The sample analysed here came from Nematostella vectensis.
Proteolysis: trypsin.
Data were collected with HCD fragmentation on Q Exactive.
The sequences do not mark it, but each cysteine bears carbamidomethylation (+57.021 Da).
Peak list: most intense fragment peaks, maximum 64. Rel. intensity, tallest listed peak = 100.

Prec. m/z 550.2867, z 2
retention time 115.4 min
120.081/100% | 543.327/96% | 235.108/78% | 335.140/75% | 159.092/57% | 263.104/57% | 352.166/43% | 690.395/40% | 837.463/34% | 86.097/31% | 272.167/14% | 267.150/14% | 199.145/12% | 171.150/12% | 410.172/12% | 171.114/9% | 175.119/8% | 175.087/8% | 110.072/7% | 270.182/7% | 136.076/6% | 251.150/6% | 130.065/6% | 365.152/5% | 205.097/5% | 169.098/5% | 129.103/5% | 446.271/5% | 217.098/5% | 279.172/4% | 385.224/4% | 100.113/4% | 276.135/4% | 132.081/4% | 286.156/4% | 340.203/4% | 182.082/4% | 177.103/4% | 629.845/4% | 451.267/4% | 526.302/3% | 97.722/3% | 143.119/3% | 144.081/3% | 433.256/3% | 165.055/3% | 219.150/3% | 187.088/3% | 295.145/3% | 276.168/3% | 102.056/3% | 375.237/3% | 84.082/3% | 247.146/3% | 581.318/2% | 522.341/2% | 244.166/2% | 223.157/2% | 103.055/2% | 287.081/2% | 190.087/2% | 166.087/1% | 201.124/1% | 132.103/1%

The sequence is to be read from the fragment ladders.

At charge 2+, a precursor m/z of 550.2867 gives a neutral mass of 1098.559 Da.

y series, C-terminal end first, starting from the mass of water plus a proton (19.018):
y1 175.119: +156.101 = R
y2 276.168: +101.049 = T
y3 375.237: +99.069 = V
y4 446.271: +71.034 = A
y5 543.327: +97.056 = P
y6 690.395: +147.068 = F
y7 837.463: +147.068 = F
Remaining mass between the last y ion and MH+: 262.10 = a mass that would fit D + F

The b ladder begins at 1.007 (a proton) and is read from the N-terminus:
b2 263.104: +262.097 = a mass that would fit D + F, or M + M
b3 410.172: +147.068 = F

Result: {262.097}FFPAVTR, incomplete where a mass is shown.

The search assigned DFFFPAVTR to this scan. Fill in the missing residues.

262.097: DF, 262.095 by calculation
Calculated mass 1098.550 Da; observed 1098.559 Da.

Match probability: 99%
Peaks accounted for: 175.12 (y1), 276.17 (y2), 375.24 (y3), 446.27 (y4), 543.33 (y5), 272.17 (y5++), 690.40 (y6), 837.46 (y7), 263.10 (b2), 410.17 (b3), 526.30 (y5-NH3), 235.11 (a2), 143.12 (AV-CO internal), 169.10 (PA internal), 171.11 (AV internal), 201.12 (VT internal), 267.15 (FF-CO internal), 295.15 (FF internal), 120.08 (Imm-F)